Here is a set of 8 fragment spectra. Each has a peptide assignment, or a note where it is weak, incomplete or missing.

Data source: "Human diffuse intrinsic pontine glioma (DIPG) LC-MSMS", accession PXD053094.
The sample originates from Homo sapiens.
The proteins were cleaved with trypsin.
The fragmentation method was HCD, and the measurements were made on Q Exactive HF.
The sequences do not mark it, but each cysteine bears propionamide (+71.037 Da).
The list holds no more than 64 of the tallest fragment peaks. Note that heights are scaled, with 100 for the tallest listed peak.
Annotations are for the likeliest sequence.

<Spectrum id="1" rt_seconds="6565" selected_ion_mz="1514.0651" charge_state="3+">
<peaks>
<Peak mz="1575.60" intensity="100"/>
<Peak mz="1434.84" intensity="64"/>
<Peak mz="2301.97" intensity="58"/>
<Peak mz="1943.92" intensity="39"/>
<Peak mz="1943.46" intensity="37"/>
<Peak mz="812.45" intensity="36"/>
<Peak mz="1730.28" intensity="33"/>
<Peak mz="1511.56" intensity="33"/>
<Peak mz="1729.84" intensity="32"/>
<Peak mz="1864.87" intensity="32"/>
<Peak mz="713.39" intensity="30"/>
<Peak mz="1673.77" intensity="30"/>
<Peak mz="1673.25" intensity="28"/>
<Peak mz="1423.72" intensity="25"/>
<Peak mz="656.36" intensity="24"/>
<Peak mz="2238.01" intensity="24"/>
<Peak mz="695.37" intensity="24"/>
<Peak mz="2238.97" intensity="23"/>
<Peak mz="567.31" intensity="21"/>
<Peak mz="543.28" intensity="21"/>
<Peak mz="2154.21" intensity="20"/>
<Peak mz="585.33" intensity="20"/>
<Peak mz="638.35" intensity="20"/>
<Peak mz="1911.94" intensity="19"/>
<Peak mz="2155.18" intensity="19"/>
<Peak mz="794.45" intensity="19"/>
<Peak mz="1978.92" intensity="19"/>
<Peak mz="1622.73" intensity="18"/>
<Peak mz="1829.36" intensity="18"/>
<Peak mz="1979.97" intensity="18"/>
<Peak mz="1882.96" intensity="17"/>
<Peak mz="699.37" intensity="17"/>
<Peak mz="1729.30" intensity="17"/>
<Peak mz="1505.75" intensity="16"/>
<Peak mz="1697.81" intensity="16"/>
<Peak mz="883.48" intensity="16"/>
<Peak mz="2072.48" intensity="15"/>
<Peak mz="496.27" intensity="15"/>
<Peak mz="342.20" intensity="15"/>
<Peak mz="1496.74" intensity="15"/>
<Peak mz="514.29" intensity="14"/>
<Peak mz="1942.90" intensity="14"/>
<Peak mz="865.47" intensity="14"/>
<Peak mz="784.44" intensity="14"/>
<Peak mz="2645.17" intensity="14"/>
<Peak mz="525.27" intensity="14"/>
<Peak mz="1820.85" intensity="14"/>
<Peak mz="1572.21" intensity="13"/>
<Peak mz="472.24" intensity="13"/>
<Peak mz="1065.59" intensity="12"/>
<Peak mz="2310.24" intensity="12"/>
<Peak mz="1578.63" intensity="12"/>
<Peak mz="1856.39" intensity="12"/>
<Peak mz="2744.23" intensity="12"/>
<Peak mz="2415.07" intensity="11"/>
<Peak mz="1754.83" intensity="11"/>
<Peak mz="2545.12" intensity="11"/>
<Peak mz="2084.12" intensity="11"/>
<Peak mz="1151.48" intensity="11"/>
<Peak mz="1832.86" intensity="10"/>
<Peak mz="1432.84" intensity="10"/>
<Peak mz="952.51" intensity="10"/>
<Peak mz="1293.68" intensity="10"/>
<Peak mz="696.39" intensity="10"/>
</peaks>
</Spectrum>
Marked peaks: no assignments
Matches: no reliable match

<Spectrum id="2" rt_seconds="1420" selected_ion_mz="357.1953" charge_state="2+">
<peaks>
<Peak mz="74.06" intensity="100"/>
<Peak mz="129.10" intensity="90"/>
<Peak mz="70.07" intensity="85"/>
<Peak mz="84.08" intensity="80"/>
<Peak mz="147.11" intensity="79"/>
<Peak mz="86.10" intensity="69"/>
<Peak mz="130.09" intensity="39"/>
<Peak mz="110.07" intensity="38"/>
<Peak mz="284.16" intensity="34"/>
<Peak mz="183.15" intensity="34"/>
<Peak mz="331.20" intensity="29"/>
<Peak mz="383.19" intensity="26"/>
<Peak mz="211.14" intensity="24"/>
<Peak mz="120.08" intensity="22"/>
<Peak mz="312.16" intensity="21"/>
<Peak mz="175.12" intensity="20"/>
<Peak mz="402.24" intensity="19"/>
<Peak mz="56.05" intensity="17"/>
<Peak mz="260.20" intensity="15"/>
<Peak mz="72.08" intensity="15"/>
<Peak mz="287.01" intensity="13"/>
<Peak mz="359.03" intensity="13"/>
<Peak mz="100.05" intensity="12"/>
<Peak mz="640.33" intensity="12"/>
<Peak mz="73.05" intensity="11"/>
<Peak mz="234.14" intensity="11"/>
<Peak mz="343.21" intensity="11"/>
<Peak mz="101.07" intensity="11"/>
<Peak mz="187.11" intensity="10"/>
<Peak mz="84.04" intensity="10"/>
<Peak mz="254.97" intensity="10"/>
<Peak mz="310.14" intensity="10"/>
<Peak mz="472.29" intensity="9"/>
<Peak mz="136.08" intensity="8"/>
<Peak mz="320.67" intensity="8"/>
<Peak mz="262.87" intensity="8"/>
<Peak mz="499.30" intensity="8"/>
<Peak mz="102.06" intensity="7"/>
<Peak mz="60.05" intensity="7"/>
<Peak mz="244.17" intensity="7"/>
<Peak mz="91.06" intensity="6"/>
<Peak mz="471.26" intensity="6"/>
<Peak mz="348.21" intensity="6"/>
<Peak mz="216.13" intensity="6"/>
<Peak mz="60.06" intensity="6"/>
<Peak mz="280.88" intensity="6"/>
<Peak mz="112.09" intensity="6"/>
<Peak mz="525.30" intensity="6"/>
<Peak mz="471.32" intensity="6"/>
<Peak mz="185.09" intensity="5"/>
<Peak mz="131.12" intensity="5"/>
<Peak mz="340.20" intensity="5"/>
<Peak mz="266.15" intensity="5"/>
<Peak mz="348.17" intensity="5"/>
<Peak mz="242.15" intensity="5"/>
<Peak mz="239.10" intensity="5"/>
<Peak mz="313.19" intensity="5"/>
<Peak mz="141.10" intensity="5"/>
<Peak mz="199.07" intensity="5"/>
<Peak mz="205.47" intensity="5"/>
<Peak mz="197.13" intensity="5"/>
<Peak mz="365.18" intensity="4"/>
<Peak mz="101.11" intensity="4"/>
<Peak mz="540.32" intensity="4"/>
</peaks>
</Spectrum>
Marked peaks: no assignments
Matches: not identified

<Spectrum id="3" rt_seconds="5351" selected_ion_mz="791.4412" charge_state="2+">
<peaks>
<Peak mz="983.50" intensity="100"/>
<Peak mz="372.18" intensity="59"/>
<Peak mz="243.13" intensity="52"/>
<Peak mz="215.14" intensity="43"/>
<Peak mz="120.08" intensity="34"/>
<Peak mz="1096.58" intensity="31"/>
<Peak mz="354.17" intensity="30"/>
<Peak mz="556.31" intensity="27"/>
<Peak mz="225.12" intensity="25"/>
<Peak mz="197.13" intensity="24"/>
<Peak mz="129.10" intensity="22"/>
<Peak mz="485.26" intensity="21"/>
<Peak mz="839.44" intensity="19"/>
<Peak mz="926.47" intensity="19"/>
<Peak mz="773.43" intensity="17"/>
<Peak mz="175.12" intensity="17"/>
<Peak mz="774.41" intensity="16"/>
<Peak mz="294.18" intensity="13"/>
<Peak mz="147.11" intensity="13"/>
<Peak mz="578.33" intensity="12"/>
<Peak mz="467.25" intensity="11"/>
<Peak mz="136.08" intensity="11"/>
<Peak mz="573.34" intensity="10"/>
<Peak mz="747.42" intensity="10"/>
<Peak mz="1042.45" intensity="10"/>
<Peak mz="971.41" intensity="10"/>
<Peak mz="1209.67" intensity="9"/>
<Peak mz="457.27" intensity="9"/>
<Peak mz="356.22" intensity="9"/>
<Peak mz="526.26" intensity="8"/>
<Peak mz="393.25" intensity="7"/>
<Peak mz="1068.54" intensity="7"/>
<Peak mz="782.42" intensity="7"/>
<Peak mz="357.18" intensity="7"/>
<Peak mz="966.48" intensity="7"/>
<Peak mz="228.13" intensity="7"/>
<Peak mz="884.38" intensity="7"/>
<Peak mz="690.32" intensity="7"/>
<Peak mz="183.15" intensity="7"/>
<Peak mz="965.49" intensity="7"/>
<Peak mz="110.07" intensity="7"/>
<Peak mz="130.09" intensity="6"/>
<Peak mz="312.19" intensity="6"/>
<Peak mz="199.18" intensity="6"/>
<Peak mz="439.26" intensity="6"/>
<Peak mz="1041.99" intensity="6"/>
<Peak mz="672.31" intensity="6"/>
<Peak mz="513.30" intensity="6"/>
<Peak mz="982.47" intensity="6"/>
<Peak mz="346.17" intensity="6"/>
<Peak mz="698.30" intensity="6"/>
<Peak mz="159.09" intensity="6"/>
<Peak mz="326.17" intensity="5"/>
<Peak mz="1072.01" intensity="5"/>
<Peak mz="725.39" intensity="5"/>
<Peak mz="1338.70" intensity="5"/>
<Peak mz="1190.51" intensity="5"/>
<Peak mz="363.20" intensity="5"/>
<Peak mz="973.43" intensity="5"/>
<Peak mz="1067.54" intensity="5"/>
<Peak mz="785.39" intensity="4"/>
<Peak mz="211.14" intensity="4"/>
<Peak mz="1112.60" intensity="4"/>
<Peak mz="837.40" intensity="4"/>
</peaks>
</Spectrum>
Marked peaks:
147.11: y1
1112.60: y9
228.13: b2
357.18: b3
129.10: y1-H2O
130.09: y1-NH3
982.47: y8-NH3
782.42: precursor-H2O++
120.08: imm F
136.08: imm Y
Matches:
- LNELLENFYVTVK, very weak, 30%
- none of these, moderate, 70%

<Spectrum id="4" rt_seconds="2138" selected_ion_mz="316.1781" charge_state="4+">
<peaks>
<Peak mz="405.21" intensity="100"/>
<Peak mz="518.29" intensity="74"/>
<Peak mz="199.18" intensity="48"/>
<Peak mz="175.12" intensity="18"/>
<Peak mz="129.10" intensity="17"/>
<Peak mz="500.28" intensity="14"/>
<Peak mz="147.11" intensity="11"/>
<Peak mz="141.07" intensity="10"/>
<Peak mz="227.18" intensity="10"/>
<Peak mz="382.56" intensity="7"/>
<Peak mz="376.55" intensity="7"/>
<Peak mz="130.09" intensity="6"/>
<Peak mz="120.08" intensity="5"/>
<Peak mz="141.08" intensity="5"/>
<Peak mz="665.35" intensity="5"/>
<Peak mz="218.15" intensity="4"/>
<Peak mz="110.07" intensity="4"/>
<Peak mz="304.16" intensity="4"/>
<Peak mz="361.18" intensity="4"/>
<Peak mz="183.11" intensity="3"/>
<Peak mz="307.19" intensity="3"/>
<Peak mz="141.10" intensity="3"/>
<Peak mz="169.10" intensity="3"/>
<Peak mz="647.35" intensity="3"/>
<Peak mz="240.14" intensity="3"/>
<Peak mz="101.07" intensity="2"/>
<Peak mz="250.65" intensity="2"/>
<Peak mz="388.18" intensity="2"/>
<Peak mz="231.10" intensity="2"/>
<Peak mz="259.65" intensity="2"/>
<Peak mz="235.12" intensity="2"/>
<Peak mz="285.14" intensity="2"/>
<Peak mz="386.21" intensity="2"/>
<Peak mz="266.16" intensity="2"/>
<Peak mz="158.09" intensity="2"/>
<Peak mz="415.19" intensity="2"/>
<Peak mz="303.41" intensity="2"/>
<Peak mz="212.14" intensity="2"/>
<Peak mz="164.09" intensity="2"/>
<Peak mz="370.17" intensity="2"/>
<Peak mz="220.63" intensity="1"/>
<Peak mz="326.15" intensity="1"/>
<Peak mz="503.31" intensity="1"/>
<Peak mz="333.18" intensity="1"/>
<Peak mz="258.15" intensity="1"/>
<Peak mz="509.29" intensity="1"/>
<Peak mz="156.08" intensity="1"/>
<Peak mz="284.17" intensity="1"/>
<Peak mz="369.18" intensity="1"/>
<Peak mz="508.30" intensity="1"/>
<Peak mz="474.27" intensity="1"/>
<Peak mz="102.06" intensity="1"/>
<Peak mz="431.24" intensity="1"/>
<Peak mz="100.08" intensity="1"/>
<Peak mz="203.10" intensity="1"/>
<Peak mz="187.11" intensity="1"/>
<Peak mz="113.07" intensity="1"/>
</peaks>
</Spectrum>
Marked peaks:
175.12: y1
304.16: y2
405.21: y3
231.10: b2
500.28: b4
250.65: b4++
158.09: y1-NH3
388.18: y3-NH3
370.17: b3-NH3
101.07: imm Q
102.06: imm E
Matches:
- TERLQKTTER, strong, 85%
- none of these, very weak, 15%
Precursor error: +3.7 ppm
Protein match: EH domain-binding protein 1 (EHBP1, Q8NDI1)
Location: 990-999
Taxon: Homo sapiens

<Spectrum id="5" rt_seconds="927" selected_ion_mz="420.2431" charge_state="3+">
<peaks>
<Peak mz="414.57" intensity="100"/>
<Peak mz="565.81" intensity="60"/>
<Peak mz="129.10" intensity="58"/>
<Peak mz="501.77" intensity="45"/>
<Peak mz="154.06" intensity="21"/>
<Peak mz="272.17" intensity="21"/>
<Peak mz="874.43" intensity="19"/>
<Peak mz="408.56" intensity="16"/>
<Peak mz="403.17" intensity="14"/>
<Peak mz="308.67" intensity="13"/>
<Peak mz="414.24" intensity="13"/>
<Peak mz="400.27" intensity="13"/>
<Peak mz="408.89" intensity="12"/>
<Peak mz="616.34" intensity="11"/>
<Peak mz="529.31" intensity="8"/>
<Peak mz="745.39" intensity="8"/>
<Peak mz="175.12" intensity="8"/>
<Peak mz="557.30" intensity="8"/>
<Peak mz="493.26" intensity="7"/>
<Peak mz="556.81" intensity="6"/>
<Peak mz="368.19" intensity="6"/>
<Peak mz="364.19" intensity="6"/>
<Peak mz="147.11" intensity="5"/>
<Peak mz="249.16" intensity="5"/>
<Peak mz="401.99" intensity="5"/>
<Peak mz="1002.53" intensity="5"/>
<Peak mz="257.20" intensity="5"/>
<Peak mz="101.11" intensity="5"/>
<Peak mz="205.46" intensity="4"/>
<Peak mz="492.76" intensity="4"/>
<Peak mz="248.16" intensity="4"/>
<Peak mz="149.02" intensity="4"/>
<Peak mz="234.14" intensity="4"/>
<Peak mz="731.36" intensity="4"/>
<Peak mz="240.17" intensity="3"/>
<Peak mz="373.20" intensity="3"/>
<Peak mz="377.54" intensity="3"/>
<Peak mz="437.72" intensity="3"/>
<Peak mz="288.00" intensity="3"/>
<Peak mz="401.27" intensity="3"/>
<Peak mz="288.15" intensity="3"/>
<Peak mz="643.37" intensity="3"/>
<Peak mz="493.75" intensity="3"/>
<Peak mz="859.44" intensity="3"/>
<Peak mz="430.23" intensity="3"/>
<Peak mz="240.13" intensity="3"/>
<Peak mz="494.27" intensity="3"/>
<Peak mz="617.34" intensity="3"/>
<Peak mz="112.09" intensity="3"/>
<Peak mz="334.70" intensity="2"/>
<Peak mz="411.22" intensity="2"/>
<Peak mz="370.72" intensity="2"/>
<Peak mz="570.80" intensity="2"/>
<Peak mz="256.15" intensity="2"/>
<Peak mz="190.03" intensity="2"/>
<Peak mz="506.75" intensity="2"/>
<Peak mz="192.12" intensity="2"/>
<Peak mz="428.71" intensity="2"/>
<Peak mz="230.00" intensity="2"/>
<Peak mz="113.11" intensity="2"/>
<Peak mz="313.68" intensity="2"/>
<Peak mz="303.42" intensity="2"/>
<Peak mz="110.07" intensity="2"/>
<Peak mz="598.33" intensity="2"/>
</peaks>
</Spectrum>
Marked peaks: no assignments
Matches: unidentified

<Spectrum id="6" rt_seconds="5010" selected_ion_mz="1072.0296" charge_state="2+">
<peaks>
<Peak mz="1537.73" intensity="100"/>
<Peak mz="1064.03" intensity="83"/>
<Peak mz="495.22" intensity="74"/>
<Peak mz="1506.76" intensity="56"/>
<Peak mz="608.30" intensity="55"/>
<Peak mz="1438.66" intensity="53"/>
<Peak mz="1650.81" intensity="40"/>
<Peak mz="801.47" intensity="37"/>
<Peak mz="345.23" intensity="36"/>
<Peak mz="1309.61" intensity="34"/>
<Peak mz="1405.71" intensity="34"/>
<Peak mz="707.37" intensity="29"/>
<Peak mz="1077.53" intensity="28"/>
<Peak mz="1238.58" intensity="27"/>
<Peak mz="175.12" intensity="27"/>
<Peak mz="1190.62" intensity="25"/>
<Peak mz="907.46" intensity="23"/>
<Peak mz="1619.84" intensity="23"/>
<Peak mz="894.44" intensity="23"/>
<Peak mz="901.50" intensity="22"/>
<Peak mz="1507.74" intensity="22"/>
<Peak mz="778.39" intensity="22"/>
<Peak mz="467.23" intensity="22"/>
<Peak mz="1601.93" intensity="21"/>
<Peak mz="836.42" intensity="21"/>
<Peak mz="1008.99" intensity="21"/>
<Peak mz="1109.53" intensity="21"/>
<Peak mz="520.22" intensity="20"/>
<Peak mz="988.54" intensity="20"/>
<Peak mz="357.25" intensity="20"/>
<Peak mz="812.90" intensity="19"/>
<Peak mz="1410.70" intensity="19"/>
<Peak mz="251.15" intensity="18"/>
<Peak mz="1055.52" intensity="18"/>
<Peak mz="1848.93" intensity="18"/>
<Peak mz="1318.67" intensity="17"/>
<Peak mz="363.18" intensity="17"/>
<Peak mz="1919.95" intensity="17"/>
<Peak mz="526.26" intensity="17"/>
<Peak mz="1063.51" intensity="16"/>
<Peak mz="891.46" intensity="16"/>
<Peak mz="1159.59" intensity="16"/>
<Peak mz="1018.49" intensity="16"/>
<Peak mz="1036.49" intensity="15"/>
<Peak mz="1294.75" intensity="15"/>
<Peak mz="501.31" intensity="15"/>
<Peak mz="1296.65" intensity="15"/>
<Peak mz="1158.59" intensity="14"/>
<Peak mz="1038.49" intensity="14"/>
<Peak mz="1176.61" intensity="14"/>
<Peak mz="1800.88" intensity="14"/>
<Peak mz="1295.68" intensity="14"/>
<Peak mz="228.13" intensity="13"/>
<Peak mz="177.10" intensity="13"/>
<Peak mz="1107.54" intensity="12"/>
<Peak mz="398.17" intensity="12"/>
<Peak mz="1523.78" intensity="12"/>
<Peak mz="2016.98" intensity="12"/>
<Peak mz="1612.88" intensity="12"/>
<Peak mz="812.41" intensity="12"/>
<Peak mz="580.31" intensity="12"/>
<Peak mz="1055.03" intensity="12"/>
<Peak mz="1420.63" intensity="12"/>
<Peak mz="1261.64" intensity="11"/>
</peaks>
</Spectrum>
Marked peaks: no assignments
Matches: not identified

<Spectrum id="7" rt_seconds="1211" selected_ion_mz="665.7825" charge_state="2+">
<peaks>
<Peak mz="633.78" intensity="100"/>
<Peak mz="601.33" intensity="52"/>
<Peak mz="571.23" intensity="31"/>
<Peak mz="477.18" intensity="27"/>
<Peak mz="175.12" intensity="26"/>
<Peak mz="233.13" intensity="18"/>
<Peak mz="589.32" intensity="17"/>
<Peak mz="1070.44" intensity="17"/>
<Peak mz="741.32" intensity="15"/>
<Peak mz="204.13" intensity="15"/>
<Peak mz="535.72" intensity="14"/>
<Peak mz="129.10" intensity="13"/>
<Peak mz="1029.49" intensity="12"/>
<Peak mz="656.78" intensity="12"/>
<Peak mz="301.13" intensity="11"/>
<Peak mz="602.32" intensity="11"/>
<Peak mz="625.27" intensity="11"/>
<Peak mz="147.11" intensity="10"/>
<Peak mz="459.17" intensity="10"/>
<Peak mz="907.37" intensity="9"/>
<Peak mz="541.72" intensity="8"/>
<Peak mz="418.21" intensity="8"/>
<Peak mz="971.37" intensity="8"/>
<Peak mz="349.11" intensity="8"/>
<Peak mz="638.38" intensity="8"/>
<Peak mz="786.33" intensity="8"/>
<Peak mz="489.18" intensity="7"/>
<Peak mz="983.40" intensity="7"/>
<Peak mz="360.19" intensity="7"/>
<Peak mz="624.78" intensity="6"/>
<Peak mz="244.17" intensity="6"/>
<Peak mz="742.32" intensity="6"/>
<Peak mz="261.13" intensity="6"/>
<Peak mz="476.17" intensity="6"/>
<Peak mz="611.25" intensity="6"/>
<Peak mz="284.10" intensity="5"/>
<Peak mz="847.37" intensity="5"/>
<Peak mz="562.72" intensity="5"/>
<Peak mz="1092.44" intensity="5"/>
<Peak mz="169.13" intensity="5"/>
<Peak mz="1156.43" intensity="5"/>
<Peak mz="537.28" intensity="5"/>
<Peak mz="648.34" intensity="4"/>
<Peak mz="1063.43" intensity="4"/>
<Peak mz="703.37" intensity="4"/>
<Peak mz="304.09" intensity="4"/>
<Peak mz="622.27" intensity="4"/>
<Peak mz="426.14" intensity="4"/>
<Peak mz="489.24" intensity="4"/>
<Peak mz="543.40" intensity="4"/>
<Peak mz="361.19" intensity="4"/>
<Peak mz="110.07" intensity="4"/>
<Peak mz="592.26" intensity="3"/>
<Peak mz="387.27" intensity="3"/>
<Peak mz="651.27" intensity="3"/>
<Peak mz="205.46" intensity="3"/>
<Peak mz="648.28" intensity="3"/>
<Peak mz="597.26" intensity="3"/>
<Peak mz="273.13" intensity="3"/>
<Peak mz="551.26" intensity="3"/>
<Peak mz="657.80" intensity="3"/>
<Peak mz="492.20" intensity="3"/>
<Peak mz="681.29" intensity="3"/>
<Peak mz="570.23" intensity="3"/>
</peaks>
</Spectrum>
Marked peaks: no assignments
Matches: unidentified

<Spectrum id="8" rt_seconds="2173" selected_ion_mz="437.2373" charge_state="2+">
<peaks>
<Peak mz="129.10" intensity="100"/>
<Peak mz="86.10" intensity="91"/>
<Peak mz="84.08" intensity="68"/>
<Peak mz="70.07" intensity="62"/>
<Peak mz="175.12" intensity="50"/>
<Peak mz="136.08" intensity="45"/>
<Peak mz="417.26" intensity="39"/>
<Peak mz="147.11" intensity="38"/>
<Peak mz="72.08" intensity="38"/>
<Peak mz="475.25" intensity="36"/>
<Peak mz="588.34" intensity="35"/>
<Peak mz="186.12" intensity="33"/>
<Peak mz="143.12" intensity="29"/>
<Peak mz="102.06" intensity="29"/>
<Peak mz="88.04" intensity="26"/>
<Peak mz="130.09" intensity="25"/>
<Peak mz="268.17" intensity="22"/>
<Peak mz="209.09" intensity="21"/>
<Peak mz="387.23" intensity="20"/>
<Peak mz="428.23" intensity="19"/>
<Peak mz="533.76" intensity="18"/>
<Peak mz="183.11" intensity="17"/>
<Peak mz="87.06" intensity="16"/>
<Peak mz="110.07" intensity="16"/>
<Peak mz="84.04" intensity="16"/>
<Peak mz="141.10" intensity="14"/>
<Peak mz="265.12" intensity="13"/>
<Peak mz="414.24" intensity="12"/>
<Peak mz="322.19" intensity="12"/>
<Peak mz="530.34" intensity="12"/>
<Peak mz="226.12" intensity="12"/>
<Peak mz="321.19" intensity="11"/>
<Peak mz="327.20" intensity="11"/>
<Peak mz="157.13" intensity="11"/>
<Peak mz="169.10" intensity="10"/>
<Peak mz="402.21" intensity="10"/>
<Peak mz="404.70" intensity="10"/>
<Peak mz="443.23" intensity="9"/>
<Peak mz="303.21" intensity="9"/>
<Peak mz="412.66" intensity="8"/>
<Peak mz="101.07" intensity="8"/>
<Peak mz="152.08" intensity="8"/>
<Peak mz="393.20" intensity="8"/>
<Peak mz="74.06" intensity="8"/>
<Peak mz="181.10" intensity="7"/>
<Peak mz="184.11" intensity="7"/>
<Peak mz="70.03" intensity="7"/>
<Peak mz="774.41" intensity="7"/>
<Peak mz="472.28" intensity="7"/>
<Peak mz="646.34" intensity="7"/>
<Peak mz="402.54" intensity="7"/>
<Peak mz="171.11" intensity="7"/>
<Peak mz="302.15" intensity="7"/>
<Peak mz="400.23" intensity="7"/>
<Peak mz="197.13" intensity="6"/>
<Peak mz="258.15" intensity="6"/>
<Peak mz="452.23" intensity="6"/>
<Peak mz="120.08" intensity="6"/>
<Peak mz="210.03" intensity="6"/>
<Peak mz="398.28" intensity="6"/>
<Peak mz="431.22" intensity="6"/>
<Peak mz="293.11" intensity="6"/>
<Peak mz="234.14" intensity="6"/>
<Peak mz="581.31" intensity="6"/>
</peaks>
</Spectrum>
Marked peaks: no assignments
Matches: no confident match